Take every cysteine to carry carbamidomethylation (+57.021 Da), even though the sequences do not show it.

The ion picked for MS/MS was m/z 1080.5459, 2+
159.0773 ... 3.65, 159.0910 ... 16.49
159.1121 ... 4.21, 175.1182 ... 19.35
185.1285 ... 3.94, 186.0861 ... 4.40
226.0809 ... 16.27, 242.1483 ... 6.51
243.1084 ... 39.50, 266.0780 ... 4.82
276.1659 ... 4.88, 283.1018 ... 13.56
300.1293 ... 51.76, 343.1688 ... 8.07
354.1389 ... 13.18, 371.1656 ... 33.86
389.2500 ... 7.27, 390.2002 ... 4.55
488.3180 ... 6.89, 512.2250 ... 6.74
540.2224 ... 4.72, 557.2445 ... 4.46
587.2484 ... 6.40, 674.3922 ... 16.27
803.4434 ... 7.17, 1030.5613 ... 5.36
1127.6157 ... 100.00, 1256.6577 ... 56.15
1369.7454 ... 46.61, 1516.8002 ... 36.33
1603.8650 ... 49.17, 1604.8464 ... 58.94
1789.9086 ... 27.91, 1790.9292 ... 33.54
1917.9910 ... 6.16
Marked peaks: 159.0910 imm. W, 175.1182 y1, 186.0861 int. QG, 226.0809 b2-NH3, 243.1084 b2, 276.1659 y2, 283.1018 b3-NH3, 300.1293 b3, 343.1688 a4, 354.1389 b4-NH3, 371.1656 b4, 389.2500 y3, 390.2002 int. FIE, 488.3180 y4, 540.2224 b5-NH3, 557.2445 b5, 674.3922 y5, 803.4434 y6, 1030.5613 y8, 1127.6157 y9, 1256.6577 y10, 1369.7454 y11, 1516.8002 y12, 1789.9086 y14, 1917.9910 y16
Interpretation: NQGAWSFIEPNIEWVLTR
P(correct): 99%
Other possibilities: none
Modifications: none
Calculated mass: 2159.0800 Da
Precursor error: -1.3 ppm
Explained intensity: 76%
Bond coverage: 15 of 17
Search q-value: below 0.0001
Protein: 2-oxoglutarate dehydrogenase E1 component (sucA, Q5LXC7)
Residues: 924-941
Taxon: Ruegeria pomeroyi
Precursor neutral mass: 2159.077 Da
Residues whose order the peaks leave open: N1-Q2, N11-I12

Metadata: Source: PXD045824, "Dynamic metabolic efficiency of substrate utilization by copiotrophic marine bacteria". Species listed for the study: Alteromonas macleodii and Ruegeria pomeroyi DSS-3. Conditions of this sample: strain: DSS-3; material: cells; medium: acetate. Proteolysis: trypsin. The instrument used was Orbitrap Fusion.